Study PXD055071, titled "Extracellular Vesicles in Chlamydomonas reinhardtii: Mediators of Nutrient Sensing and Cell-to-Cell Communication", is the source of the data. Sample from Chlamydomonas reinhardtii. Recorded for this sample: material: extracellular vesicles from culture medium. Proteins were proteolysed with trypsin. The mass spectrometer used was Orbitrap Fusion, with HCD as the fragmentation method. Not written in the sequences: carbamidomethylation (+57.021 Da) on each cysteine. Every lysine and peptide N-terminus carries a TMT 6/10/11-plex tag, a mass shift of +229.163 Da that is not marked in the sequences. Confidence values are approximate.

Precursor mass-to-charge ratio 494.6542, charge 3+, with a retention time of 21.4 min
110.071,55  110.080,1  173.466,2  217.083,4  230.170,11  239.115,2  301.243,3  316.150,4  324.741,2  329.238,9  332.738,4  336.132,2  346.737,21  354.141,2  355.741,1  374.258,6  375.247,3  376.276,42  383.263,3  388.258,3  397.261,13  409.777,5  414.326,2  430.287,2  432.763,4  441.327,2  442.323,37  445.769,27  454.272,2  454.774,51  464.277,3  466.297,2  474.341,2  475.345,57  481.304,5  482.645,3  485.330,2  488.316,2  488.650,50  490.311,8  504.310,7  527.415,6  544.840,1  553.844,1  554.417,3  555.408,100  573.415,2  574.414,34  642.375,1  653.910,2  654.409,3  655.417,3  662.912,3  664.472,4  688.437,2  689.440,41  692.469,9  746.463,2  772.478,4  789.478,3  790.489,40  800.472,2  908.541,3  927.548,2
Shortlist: {"VLLHTDVVK": "very high"}
Monoisotopic mass: 1480.9383 Da
Precursor error: +1.7 ppm
Explained intensity: 88%
Cleavages seen: 8 of 8
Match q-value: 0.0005
Protein: Guanosine nucleotide diphosphate dissociation inhibitor (CHLRE_09g388467v5, A8J146)
Protein's organism: Chlamydomonas reinhardtii
What each peak is: y1+ (376.276), y2+ (475.345), y3+ (574.414), y4+ (689.440), y5+ (790.489), y6+ (927.548), y6++ (464.277), b1+ (329.238), b2+ (442.323), b3+ (555.408), b4+ (692.469), b4++ (346.737), b5++ (397.261), b6+ (908.541), b6++ (454.774), b7++ (504.310), b8++ (553.844), y5-H2O+ (772.478), b5-H2O++ (388.258), b6-H2O++ (445.769), b8-H2O++ (544.840), a1+ (301.243), a2+ (414.326), a3+ (527.415), a4+ (664.472), precursor-H2O+++ (488.650), internal TD (217.083), internal HT (239.115), internal TDV (316.150), internal HTD-H2O (336.132), internal HTD (354.141), imm. H (110.071), intact tag (230.170)